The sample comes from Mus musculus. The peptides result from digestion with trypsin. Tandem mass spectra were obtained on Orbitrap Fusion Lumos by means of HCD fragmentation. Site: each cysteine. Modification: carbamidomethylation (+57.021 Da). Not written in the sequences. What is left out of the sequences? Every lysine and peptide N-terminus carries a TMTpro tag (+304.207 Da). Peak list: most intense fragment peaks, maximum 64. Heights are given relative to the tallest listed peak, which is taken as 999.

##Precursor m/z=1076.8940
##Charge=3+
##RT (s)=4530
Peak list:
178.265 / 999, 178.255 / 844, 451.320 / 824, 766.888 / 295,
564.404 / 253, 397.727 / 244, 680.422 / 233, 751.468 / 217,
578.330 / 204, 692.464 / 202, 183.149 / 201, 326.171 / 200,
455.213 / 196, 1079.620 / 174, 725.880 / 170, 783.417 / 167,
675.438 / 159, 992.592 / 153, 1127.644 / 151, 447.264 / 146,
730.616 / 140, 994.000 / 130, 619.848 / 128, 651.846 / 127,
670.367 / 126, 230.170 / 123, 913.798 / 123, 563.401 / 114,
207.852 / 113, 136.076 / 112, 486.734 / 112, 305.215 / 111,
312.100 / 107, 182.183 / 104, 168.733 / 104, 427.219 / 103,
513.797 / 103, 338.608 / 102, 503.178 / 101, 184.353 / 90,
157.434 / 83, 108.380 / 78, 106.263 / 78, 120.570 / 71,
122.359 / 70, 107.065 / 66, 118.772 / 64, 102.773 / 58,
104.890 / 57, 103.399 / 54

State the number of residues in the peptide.
Its length is 21 residues.

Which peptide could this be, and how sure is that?
RGFEVVYM(ox)TEPIDEYCVQQLK
Chance of being right: 99%

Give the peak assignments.
mz,ion
451.320,y_1
766.888,b_10^2+
564.404,y_2
397.727,b_4^2+
578.330,b_7^2+
692.464,y_3
326.171,int. PID
455.213,int. EPID
1079.620,y_6
675.438,y_3-NH3
992.592,b_6
447.264,b_5^2+
994.000,b_14^2+
651.846,b_8^2+
136.076,immonium Y
305.215,cleaved tag

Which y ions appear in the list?
y1, y2, y3 and y6.